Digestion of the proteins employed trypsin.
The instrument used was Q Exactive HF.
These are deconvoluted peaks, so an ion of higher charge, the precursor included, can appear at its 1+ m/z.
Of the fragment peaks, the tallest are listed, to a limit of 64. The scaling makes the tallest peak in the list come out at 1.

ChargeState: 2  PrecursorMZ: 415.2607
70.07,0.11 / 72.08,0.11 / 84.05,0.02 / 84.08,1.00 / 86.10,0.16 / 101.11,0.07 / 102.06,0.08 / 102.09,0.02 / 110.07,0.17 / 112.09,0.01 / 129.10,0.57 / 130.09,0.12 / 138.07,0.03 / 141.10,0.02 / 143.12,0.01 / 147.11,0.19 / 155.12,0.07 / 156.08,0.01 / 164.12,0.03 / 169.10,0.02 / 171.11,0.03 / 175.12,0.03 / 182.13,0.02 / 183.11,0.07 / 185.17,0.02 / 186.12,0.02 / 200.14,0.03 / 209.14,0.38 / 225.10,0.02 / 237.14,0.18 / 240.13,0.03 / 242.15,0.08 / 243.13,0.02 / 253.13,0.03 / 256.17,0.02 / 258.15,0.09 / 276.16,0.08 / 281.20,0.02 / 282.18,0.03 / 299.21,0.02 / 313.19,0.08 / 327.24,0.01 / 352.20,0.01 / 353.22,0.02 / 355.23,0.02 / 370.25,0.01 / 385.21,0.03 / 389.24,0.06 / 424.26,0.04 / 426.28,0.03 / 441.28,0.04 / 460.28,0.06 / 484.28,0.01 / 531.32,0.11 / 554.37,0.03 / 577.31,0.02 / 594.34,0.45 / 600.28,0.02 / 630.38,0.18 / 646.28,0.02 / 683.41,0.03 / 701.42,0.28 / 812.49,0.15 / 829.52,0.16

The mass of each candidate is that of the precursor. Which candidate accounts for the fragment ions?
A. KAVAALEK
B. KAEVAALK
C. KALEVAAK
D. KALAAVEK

A

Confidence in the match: 0.99
Marked peaks: 72.08 -> imm V, 84.05 -> imm E-H2O, 84.08 -> imm K-NH3, 86.10 -> imm L/I, 101.11 -> a1, 102.06 -> imm E, 129.10 -> y1-H2O, 130.09 -> y1-NH3, 147.11 -> y1, 182.13 -> b2-H2O, 183.11 -> b2-NH3, 200.14 -> b2, 242.15 -> internal AVA, 256.17 -> internal AAL, 258.15 -> y2-H2O, 276.16 -> y2, 281.20 -> b3-H2O, 282.18 -> b3-NH3, 299.21 -> b3, 313.19 -> internal AVAA, 353.22 -> b4-NH3, 355.23 -> internal VAAL, 370.25 -> b4, 385.21 -> internal AALE, 389.24 -> y3, 424.26 -> b5-NH3, 441.28 -> b5, 460.28 -> y4, 531.32 -> y5, 554.37 -> b6, 630.38 -> y6, 683.41 -> b7, 701.42 -> y7, 829.52 -> precursor